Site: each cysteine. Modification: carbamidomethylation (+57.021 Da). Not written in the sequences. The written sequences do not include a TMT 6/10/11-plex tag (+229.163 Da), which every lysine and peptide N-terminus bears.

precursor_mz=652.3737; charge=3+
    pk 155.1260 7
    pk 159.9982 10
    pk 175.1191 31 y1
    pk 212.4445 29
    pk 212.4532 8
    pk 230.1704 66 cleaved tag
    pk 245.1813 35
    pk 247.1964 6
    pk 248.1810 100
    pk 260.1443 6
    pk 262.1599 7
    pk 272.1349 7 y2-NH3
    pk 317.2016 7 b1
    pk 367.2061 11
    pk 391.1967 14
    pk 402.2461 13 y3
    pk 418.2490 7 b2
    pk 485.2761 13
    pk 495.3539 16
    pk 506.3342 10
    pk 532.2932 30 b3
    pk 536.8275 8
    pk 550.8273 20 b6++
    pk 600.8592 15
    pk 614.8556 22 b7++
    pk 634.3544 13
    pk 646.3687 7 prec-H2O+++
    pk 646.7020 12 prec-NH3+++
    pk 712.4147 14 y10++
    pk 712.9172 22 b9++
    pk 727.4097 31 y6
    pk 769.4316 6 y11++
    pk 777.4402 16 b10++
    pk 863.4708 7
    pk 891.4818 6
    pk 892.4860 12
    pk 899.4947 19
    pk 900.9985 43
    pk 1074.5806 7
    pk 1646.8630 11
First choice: STNPNKQPVELNR
Conf.: secure
Formula: C78[13C]8H145N23[15N]2O26
Bonds covered: 8 of 12
Neutral mass: 1954.099 Da

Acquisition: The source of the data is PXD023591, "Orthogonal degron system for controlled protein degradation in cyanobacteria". Organism(s): Synechococcus elongatus PCC 7942 = FACHB-805. Protease: trypsin.